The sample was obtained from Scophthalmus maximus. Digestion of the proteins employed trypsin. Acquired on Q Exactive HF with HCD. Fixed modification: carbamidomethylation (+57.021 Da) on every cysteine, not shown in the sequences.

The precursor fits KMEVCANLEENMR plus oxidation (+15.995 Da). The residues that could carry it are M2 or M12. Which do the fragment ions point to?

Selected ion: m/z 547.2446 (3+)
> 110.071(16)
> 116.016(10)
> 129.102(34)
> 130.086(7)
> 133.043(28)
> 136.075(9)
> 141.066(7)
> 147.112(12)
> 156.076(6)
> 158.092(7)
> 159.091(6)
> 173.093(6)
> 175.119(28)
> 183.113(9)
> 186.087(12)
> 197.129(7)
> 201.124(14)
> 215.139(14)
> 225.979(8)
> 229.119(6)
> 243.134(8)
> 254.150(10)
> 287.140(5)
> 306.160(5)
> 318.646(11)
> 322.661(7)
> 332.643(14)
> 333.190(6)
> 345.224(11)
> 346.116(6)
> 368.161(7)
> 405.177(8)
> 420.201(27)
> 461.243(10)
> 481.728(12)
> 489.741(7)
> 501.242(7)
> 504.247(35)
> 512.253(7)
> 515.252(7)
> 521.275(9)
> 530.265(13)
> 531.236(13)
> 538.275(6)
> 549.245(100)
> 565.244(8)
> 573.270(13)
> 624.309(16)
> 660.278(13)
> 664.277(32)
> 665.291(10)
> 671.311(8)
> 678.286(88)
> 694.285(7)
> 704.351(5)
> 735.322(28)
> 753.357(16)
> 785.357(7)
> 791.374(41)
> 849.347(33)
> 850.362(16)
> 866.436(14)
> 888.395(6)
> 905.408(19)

The site is M2, and the peptide is written KM(+15.99)EVCANLEENMR. Agreement with y4 at 549.245, y5 at 678.286 and y6 at 791.374 is found for M2 but not for M12.

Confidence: near certain
Peak assignments:
* 175.119 = y1
* 306.160 = y2
* 420.201 = y3
* 549.245 = y4
* 678.286 = y5
* 791.374 = y6
* 905.408 = y7
* 405.177 = b3
* 504.247 = b4
* 664.277 = b5
* 332.643 = b5(2+)
* 735.322 = b6
* 368.161 = b6(2+)
* 849.347 = b7
* 481.728 = b8(2+)
* 158.092 = y1-17
* 531.236 = y4-18
* 660.278 = y5-18
* 888.395 = y7-17
* 785.357 = b7-64
* 186.087 = int(AN)
* 215.139 = int(LE-28)
* 243.134 = int(LE)
* 346.116 = int(CAN)
* 133.043 = imm(C(cam))
Further peaks fit a co-eluting peptide: EVIEYTANR/2 at m/z 547.78, with b2 229.119, y4 461.243, y5 624.309, y6 753.357, y7 866.436